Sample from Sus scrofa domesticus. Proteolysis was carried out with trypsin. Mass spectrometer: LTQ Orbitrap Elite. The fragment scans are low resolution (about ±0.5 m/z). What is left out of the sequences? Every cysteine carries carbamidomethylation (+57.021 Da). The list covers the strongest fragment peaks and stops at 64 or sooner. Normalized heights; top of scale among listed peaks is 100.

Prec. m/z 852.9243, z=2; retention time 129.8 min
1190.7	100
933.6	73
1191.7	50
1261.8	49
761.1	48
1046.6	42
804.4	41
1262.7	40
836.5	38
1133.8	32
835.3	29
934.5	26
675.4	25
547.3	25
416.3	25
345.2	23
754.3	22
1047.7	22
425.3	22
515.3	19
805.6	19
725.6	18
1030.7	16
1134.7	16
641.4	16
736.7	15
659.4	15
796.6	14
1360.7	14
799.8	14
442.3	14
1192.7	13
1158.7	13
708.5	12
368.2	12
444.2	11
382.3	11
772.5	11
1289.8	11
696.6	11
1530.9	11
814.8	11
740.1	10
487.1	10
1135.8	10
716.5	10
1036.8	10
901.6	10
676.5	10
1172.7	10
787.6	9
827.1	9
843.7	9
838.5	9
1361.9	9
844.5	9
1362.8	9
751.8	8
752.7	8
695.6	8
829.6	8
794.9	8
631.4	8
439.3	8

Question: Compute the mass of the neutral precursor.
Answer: Take the m/z, subtract 1.00728, multiply what remains by 2, and you get 1703.834 Da.

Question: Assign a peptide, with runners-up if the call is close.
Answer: LAAGMAGSLEEQMAGLR
Assignment confidence: confident

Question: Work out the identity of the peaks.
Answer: 345.2 y3 | 416.3 y4 | 444.2 b5 | 515.3 b6 | 547.3 y5 | 641.4 b8-H2O | 659.4 b8 | 675.4 y6 | 676.5 y6 13C | 725.6 y14 2+ | 761.1 y15 2+ | 772.5 b9 | 796.6 y16 2+ | 804.4 y7 | 901.6 b10 | 933.6 y8 | 934.5 y8 13C | 1030.7 b11 | 1046.6 y9 | 1047.7 y9 13C | 1133.8 y10 | 1134.7 y10 13C | 1158.7 b12 | 1172.7 y11-H2O | 1190.7 y11 | 1191.7 y11 13C | 1261.8 y12 | 1262.7 y12 13C | 1289.8 b13 | 1360.7 b14 | 1361.9 b14 13C | 1530.9 b16

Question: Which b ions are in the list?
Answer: b5, b6, b8, b9, b10, b11, b12, b13, b14 and b16.

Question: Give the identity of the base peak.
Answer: For m/z 1190.7, the assignment is y11: the last 11 residues (GSLEEQMAGLR), charge 1+.